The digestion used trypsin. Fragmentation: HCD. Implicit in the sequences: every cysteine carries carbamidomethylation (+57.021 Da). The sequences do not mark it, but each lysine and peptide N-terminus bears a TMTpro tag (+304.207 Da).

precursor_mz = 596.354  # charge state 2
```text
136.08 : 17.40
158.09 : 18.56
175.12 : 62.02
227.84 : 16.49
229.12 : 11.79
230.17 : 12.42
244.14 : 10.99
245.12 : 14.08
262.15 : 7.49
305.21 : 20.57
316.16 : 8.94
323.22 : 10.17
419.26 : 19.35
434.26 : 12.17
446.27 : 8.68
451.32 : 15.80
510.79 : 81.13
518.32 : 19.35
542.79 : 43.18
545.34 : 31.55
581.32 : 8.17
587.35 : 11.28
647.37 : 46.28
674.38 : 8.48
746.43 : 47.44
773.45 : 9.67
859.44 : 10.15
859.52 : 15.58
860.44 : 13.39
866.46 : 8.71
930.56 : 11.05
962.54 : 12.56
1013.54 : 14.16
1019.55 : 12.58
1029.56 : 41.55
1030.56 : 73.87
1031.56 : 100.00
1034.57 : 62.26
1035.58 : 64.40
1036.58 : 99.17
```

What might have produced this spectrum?
- NVEVLASR, 0.99

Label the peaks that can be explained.
158.09 -> y1-NH3 | 175.12 -> y1 | 244.14 -> y2-H2O | 245.12 -> y2-NH3 | 262.15 -> y2 | 305.21 -> cleaved tag | 316.16 -> y3-NH3 | 419.26 -> b1 | 446.27 -> y4 | 518.32 -> b2 | 545.34 -> y5 | 587.35 -> p-H2O++ | 647.37 -> b3 | 674.38 -> y6 | 746.43 -> b4 | 773.45 -> y7 | 859.52 -> b5 | 930.56 -> b6

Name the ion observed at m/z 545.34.
The ion y5 gives the peak at m/z 545.34; it corresponds to the last 5 residues (VLASR), charge 1+.